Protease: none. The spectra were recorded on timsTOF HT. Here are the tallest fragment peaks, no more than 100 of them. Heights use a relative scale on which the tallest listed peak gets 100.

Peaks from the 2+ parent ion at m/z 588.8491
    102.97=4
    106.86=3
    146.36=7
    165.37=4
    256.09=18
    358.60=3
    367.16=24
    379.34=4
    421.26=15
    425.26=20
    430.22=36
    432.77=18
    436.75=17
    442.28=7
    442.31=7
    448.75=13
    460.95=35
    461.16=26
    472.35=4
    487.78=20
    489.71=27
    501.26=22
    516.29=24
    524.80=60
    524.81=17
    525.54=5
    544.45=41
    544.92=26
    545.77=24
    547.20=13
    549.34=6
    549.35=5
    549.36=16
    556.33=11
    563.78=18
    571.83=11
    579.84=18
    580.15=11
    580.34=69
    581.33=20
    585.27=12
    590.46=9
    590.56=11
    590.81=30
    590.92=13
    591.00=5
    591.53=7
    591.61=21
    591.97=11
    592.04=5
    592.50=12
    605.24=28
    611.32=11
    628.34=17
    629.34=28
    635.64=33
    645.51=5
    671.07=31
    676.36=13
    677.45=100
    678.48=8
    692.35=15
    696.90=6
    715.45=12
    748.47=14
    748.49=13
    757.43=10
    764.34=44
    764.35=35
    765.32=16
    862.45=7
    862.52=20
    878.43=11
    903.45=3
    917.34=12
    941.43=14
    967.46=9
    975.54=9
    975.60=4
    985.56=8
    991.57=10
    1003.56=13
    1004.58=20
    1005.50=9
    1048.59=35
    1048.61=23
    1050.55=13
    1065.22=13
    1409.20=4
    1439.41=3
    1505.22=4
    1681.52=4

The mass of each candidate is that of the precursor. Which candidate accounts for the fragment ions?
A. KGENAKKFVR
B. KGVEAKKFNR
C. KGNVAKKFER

KGENAKKFVR, listed as A.

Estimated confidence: high, 99%
Peak identities: y3 = 421.26; int. NAKK = 442.28; y8-NH3(2+) = 487.78; y9-NH3(2+) = 516.29; y9(2+) = 524.80; y4 = 549.35; p-H2O(2+) = 579.84; p-NH3(2+) = 580.34; b6-NH3 = 611.32; b6 = 628.34; y5 = 677.45; y6 = 748.49; y7 = 862.52; b9-NH3 = 985.56; y8 = 991.57; y9 = 1048.59